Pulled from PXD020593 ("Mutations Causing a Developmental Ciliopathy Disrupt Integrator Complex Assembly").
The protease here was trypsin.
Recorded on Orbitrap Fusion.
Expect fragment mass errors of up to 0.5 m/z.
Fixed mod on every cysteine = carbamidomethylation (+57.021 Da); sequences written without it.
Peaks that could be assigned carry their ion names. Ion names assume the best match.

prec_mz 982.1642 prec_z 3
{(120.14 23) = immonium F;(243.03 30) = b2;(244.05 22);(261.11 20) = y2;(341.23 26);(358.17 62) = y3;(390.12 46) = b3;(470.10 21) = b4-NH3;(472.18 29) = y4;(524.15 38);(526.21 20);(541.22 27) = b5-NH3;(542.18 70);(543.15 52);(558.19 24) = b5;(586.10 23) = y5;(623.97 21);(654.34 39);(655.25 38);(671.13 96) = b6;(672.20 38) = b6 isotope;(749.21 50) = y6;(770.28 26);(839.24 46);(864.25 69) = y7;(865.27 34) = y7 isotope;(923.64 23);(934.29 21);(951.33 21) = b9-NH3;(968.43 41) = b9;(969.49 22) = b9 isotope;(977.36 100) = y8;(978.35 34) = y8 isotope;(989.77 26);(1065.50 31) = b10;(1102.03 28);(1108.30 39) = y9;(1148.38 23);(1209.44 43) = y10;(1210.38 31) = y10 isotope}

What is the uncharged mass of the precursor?
The neutral mass is 2943.471 Da, from (m/z − 1.00728) × 3.

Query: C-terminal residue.
The residue is lysine (K).

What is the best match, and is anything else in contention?
QNFPALPSLPLDTDLITMLDYNNPNK
Match confidence: confident, 99%

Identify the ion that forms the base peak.
For m/z 977.36, the assignment is y8: the last 8 residues (LDYNNPNK), charge 1+.

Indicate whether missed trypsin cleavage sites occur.
No site was missed.

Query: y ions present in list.
y2, y3, y4, y5, y6, y7, y8, y9 and y10.

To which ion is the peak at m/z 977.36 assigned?
It is y8 at m/z 977.36: the last 8 residues (LDYNNPNK), charge 1+.